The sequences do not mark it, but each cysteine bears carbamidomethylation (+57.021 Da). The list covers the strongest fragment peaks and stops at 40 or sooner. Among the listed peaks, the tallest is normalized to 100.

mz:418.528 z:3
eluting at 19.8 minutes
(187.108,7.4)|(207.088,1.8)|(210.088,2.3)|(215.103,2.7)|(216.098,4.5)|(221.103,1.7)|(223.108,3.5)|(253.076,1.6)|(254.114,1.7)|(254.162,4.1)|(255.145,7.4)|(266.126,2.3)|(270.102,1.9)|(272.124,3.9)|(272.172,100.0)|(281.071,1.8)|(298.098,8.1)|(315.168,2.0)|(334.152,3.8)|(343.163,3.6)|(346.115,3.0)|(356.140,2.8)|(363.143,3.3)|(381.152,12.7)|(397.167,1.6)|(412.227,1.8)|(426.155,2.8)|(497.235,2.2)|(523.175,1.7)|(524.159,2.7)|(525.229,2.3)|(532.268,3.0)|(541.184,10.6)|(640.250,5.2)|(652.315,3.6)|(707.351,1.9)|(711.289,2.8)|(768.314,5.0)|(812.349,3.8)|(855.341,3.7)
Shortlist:
1. [Delta:H(2)C(2)]-TSGAVCHQDPR: highly likely
Modified residues: an acetaldehyde adduct on the N-terminus
Peaks accounted for: 272.172 y2, 652.315 y5, 812.349 y6, 215.103 b2, 272.124 b3, 343.163 b4, 254.162 y2-H2O, 255.145 y2-NH3, 254.114 b3-H2O, 187.108 a2, 315.168 a4, 216.098 internal-SGA, 266.126 internal-HQ, 270.102 internal-CH-CO, 298.098 internal-CH, 381.152 internal-HQD, 397.167 internal-VCH, 426.155 internal-CHQ, 525.229 internal-VCHQ, 541.184 internal-CHQD

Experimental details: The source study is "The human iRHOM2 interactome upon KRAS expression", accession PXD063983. Organism of origin: Homo sapiens. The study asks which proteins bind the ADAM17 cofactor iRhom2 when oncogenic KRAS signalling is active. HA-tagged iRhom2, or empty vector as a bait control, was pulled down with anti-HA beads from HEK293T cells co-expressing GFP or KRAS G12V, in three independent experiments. Experimental condition: material: cells (anti-HA immunoprecipitate); genotype: HA-iRhom2 wild type; treatment: GFP control; medium: DMEM high glucose with 10% FBS; extract: anti-HA pull-down, on-bead tryptic digest. Digestion: trypsin. Instrument: Q Exactive, HCD.